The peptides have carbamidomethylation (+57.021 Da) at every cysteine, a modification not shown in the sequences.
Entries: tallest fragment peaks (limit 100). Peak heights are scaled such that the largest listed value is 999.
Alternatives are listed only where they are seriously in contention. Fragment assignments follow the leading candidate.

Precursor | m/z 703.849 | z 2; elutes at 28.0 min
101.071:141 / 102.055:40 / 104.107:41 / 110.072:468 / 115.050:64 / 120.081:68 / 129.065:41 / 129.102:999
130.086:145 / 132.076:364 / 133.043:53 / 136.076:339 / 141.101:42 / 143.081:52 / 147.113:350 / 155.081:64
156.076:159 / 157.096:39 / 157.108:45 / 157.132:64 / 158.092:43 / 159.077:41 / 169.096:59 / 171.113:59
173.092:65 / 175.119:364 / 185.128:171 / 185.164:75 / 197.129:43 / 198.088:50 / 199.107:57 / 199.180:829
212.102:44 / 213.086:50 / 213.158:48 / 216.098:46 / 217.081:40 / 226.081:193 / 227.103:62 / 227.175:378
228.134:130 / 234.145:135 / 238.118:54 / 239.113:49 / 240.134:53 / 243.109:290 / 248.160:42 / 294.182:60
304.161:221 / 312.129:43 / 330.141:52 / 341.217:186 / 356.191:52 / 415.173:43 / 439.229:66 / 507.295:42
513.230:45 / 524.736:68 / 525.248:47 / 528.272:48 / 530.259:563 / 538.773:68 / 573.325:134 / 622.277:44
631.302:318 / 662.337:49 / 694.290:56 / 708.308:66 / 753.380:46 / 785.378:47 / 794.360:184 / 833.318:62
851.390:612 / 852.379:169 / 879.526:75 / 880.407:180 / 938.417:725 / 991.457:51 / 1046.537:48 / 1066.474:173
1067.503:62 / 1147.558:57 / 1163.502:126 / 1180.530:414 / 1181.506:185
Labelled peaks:
ion	m/z
immonium Q	101.071
immonium E	102.055
immonium Y	136.076
y1-H2O	157.108
y1-NH3	158.092
internal TP-CO	171.113
y1	175.119
internal QS-H2O	198.088
internal TP	199.107
a2	199.180
internal QS	216.098
internal PE	227.103
b2	227.175
internal IN	228.134
internal NQ	243.109
y2	304.161
internal NQS-H2O	312.129
internal NQS	330.141
b3	341.217
internal INQ	356.191
y4-NH3	513.230
y9-H2O 2+	524.736
y4	530.259
y5	631.302
y6	794.360
y7	851.390
y8	938.417
y9	1066.474
y10-NH3	1163.502
y10	1180.530
Proposed peptide: IINQSGYTPEER
Confidence: high, 99%
Elemental formula: C60H95N17O22; Theoretical neutral mass: 1405.6838 Da; Cleavages seen: 9 of 11; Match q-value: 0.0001; Source protein: Uncharacterized protein (PANT1444_LOCUS2750, A0A7S0E1U9); Protein's organism: Phaeocystis antarctica; Measured neutral mass: 1405.683 Da; Residues the ladder does not order: P9-E10

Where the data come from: Origin (species): Phaeocystis antarctica. Proteins were digested with trypsin. Acquired on Q Exactive.